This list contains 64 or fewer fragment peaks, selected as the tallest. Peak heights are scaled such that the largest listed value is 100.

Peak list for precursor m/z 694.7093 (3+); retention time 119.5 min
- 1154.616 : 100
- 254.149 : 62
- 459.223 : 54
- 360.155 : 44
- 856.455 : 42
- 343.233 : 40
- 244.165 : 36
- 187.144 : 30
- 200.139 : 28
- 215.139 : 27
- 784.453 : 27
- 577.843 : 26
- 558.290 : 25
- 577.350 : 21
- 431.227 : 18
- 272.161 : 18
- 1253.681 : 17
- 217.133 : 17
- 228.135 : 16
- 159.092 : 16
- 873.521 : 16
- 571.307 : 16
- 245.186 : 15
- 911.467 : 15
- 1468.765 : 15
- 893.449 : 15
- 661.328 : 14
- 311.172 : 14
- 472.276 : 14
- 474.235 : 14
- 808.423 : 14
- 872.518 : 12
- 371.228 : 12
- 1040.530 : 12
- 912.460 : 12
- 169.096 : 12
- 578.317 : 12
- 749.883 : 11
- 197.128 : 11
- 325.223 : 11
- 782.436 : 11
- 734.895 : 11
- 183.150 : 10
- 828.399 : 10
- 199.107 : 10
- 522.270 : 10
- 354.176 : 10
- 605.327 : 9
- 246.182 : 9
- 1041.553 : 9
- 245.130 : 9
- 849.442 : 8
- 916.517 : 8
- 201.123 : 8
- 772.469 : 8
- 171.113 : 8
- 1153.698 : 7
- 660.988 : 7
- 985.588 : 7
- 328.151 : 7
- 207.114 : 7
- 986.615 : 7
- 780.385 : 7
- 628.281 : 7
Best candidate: LTGVPFDVVPSHFLESLPK - strong
Modifications: none | Formula: C99H152N22O27 | Calculated monoisotopic mass: 2081.1197 Da | Precursor mass error: -6.6 ppm | Bond coverage: 6 of 18 | Order taken from the database: L1-T2, P5-V8, P10-L17, P18-K19
Fragment matches: 187.144 a2 | 197.128 b2-H2O | 215.139 b2 | 244.165 y2 | 254.149 b3-H2O | 272.161 b3 | 343.233 a4 | 360.155 int PFD | 371.228 b4 | 459.223 int VPFD | 558.290 int PFDVV | 856.455 y15++ | 1040.530 y9-NH3 | 1154.616 y10 | 1253.681 y11

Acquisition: organism=Cricetulus griseus. Sample conditions: strain: CHO-K1 (monoclonal antibody producing); material: cells; medium: SFM-II; treatment: 37 °C (no shift). The proteins had been digested by trypsin. Peptides were fragmented with HCD and the spectra were recorded on Orbitrap Eclipse.